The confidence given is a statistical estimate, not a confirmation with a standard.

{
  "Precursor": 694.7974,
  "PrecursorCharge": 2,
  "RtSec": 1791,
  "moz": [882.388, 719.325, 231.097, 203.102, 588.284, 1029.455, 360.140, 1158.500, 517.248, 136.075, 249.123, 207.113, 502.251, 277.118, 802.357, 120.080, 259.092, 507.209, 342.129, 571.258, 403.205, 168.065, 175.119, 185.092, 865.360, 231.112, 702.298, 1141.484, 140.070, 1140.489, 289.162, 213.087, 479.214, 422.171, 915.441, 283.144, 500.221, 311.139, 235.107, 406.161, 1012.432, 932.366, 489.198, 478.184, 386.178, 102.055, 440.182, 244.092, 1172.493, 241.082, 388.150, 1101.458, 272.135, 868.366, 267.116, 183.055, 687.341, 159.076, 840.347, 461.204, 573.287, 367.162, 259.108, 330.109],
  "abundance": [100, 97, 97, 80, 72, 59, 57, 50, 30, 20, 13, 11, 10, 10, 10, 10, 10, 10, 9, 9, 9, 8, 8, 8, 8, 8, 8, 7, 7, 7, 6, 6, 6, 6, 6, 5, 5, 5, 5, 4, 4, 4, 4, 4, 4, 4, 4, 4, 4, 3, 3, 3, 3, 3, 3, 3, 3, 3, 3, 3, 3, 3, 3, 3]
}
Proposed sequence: TEEFYMANNNR
Assignment confidence: 0.99
Could also be: n/a
Modified residues: none | Elemental formula: C58H85N17O21S | Monoisotopic mass: 1387.5827 Da | Mass error: -1.7 ppm | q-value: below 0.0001 | Protein match: Protein translocase subunit SecA (secA, A0A0T7APW0) | Residues: 409-419
Peaks accounted for: y7 = 882.39; y6 = 719.33; b2 = 231.10; a2 = 203.10; y5 = 588.28; y8 = 1029.46; b3 = 360.14; y9 = 1158.50; y4 = 517.25; imm(Y) = 136.08; internal-EF-CO = 249.12; internal-EF = 277.12; imm(F) = 120.08; internal-EE = 259.09; b4 = 507.21; b3-H2O = 342.13; y5-NH3 = 571.26; y3 = 403.21; y1 = 175.12; y7-NH3 = 865.36; y6-NH3 = 702.30; y9-H2O isotope = 1141.48; y9-H2O = 1140.49; y2 = 289.16; b2-H2O = 213.09; a4 = 479.21; internal-EFY-H2O = 422.17; internal-FY-CO = 283.14; y4-NH3 = 500.22; internal-FY = 311.14; internal-EEF = 406.16; y8-NH3 = 1012.43; b4-H2O = 489.20; y3-NH3 = 386.18; imm(E) = 102.06; internal-EFY = 440.18; internal-EE-H2O = 241.08; internal-EEF-H2O = 388.15; y2-NH3 = 272.14; internal-EF-H2O = 259.11

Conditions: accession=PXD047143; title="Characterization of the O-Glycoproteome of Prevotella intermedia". The sample was prepared from Prevotella intermedia ATCC 25611 = DSM 20706. Experimental condition: strain: ATCC 25611. The peptides result from digestion with trypsin. Spectra from Orbitrap Fusion Lumos.